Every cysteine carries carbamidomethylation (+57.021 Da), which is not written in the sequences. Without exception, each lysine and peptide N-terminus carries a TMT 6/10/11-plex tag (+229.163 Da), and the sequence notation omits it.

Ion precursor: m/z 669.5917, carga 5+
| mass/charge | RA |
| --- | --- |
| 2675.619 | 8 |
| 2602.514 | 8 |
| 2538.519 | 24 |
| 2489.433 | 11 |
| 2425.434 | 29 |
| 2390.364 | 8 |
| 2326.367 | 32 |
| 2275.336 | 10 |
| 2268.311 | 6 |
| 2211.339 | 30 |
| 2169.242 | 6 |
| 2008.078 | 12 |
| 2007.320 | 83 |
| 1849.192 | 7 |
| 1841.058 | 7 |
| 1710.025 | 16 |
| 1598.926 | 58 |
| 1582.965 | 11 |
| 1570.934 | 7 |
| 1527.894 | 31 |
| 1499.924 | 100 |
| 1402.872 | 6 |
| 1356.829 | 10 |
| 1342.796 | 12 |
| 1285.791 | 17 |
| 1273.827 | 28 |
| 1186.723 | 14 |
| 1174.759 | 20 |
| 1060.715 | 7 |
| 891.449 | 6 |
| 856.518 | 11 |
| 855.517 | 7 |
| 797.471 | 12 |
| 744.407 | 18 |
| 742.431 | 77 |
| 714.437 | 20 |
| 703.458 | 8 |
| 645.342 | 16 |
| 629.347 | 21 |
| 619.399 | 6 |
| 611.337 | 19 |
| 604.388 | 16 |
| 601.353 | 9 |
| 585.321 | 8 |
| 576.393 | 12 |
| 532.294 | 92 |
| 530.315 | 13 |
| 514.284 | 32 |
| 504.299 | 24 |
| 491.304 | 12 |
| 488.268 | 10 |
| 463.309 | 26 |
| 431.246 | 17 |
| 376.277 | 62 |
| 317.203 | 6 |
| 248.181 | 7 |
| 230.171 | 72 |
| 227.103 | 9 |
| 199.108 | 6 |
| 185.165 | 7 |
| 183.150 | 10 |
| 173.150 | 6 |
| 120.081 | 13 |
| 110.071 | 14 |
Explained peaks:
y1 +K	376.28
y2 +D	491.30
y3 +L	604.39
y4 +V	703.46
y5 +K	1060.72
y6 +N	1174.76
y7 +V	1273.83
y8 +E	1402.87
y9 +P	1499.92
y14	2275.34
y15 +D	2390.36
y16 +V	2489.43
y17 +L	2602.51
b1 +S	317.20
b2 +N	431.25
b3 +T	532.29
b4 +P	629.35
b5 +I	742.43
b6 +L	855.52
b11	1598.93
y10-CH4SO	1582.97
y14-CH4SO	2211.34
y15-CH4SO	2326.37
y16-CH4SO	2425.43
y17-CH4SO	2538.52
b3-H2O	514.28
b4-H2O	611.34
a3	504.30
a4	601.35
a5	714.44
a11	1570.93
int TP	199.11
int PE	227.10
int DGK	530.32
int DGKD	645.34
int PEVNK	797.47
intact tag	230.17
Putative peptide: SNTPILVDGKDVM[Oxidation]PEVNKVLDK, 99%
PTMs: oxidation on M13 | Monoisotopic mass: 3342.9244 Da | Precursor mass error: -0.7 ppm | Backbone bonds with an ion: 18 of 21 | From protein: Glucose-6-phosphate isomerase (GPI, P06744) | Residues: 107-128 | Protein's organism: Homo sapiens | Measured neutral mass: 3342.922 Da | Order taken from the database: G9-D11, V12-M13

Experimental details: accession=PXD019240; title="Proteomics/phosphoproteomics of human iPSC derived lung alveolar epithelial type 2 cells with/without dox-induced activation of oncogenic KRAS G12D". The sample was sourced from Homo sapiens. Experimental condition: strain: iPSC line with NKX2-1 GFP and SFTPC tdTomato reporters; material: iPSC-derived alveolar epithelial type 2 cells; genotype: doxycycline-inducible KRAS G12D in AAVS1; extract: whole proteome; tmt mix: doxycycline vs vehicle. The protein sample was treated with trypsin for digestion. Measurements were performed with Q Exactive HF-X as the instrument. Fragment peaks have been charge-reduced to 1+ wherever their charge could be determined.